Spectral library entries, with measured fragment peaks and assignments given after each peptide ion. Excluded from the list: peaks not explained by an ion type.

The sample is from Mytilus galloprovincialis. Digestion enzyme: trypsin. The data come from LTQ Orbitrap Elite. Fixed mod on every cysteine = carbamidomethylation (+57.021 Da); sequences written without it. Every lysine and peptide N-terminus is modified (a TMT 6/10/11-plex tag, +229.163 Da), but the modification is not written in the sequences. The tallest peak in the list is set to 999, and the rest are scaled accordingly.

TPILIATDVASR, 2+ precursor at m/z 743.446
158.09 36 y1-NH3
175.12 112 y1
183.15 90 int PI-CO
211.14 100 int PI
230.17 491 intact tag
245.12 55 y2-NH3
262.15 24 y2
270.11 27 int ATD-H2O
288.12 22 int ATD
303.22 256 a1
316.16 27 y3-NH3
324.23 119 int PIL
331.22 280 b1
333.19 33 y3
432.26 324 y4
513.36 38 a3
541.35 84 b3
547.28 34 y5
626.44 29 a4
654.44 252 b4
719.37 159 y7
767.52 102 b5
832.45 160 y8
838.56 34 b6
945.53 220 y9
1054.63 132 b8
1058.61 92 y10
1137.65 35 y11-H2O
1138.65 60 y11-NH3
1155.67 999 y11
How sure: 99%